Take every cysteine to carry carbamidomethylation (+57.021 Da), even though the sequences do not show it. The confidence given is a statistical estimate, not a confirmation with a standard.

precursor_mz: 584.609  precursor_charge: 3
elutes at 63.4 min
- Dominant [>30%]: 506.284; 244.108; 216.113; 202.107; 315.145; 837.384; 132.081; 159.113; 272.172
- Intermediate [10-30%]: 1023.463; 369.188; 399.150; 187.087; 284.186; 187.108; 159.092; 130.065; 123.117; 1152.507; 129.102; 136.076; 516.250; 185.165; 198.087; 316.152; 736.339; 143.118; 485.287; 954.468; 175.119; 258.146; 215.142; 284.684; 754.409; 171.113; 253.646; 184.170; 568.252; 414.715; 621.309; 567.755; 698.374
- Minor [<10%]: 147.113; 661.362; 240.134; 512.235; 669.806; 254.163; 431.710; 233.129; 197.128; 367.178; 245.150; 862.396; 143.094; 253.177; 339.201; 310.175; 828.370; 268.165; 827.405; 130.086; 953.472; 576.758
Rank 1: GWAVSVEWTDDPHPR
Conf.: 0.99
Formula: C79H110N22O24; Monoisotopic mass: 1750.8063 Da; Cleavages seen: 11 of 14; Protein match: Ribulose bisphosphate carboxylase small subunit (rbcS, P24395); Location: 30-44; Species: Ectocarpus siliculosus; Order not shown by the fragments: G1-W2, S5-V6, P12-H13
Identified fragments: internal AV-CO at 143.118, imm(W) at 159.092, internal VS-CO at 159.113, internal AV at 171.113, y1 at 175.119, internal VS at 187.108, a2 at 216.113, internal AVS-H2O at 240.134, b2 at 244.108, y4^2 at 253.646, y2-H2O at 254.163, internal AVS at 258.146, y2 at 272.172, b3 at 315.145, internal SVE at 316.152, y4 at 506.284, y8^2 at 512.235, y9-H2O^2 at 567.755, y9-H2O^2+i at 568.252, y9^2 at 576.758, y5 at 621.309, y11^2 at 669.806, y6 at 736.339, y7 at 837.384, y8 at 1023.463, y9 at 1152.507

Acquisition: Taxon: Ectocarpus siliculosus. The sample: strain: Ec32; material: histones from isolated nuclei; extract: acid-extracted histones, SDS-PAGE gel band, protease digest. The proteins were cleaved with trypsin. Note that the data were acquired on Q Exactive HF-X with HCD fragmentation.